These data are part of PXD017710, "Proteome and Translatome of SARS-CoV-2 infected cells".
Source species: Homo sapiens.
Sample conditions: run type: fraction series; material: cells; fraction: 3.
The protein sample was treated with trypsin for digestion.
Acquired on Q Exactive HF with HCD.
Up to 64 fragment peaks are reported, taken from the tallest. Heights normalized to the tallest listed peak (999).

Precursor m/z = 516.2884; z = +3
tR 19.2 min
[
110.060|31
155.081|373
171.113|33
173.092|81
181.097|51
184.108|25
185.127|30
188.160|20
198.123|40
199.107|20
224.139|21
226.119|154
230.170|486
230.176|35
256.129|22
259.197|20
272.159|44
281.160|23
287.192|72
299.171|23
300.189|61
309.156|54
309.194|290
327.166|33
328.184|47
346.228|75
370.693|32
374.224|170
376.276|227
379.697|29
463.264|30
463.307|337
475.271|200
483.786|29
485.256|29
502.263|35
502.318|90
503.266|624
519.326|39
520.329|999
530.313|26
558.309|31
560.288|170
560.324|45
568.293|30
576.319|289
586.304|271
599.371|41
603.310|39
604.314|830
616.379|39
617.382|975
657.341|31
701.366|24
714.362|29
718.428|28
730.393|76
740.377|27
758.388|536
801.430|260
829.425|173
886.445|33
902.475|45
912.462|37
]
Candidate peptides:
1. [+229.1629]-GSETPGATPGSK[+229.1629] | 0.99
PTMs: a TMT 6/10/11-plex tag on the N-terminus and a TMT 6/10/11-plex tag on K12
Chemical formula: C60[13C]8H113N15[15N]2O23
Mass error: +1.9 ppm
Bonds covered: 11 of 11
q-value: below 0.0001
Protein match: Splicing factor 3B subunit 1 (SF3B1, O75533)
Measured neutral mass: 1545.843 Da
Peak labels:
155.08 → internal-PG
171.11 → internal-TP-CO
173.09 → internal-AT
181.10 → internal-TP-H2O
199.11 → internal-TP
226.12 → internal-PGA
230.17 → tag ion
256.13 → internal-TPG
259.20 → a1
287.19 → b1
300.19 → y4-H2O^2
309.19 → y4^2
327.17 → internal-TPGA
346.23 → a2
374.22 → b2
376.28 → y1
463.26 → y8-H2O^2
463.31 → y2
475.27 → a3
485.26 → b3-H2O
502.32 → y3-H2O
503.27 → b3
520.33 → y3
576.32 → a4
586.30 → b4-H2O
599.37 → y4-H2O
604.31 → b4
617.38 → y4
701.37 → b5
718.43 → y5
730.39 → a6
740.38 → b6-H2O
758.39 → b6
801.43 → a7
829.43 → b7
912.46 → b8-H2O